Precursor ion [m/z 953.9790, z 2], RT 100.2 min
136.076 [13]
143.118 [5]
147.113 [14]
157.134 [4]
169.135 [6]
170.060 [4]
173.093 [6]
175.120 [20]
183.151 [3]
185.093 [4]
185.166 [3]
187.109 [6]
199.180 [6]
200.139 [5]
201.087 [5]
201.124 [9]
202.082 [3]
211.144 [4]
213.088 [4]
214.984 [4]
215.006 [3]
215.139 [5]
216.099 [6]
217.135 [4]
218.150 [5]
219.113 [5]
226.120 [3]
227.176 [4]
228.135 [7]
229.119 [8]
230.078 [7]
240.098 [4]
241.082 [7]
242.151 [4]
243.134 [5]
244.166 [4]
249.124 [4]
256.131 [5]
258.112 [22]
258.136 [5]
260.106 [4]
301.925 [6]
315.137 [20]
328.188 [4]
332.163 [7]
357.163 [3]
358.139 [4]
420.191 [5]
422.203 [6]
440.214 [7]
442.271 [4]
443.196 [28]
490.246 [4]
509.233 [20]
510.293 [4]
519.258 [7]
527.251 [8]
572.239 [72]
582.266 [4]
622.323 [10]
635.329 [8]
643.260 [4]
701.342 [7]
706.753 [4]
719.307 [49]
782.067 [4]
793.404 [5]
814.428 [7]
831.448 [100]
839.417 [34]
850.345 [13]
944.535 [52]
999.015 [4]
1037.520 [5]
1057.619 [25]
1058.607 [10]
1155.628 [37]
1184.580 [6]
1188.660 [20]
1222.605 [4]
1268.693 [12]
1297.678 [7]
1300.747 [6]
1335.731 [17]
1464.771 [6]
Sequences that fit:
#1 LAM(+15.99)Q(-17.03)EFMILPVGAANFR - 70%
#2 something unlisted - 30%
Observed mass: 1905.943 Da
Peak annotations:
157.134	a2+
175.120	y1+
183.151	int(LP-CO)
199.180	int(IL-CO)
211.144	int(LP)
213.088	int(Q(-17.03)E-CO)
227.176	int(IL)
228.135	int(VGA)
241.082	int(Q(-17.03)E)
332.163	b3+
443.196	b4+
490.246	y4-NH3+
572.239	b5+
635.329	y6+
719.307	b6+
814.428	y8-NH3+
831.448	y8+
850.345	b7+
944.535	y9+
1057.619	y10+
1188.660	y11+
1335.731	y12+
1464.771	y13+

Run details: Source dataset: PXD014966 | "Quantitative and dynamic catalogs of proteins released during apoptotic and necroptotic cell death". This one is from Homo sapiens. Recorded for this sample: treatment: vehicle (DMSO); time: 7 h; method: label-free. Peptides were produced with trypsin as the protease. Peptides were fragmented with HCD.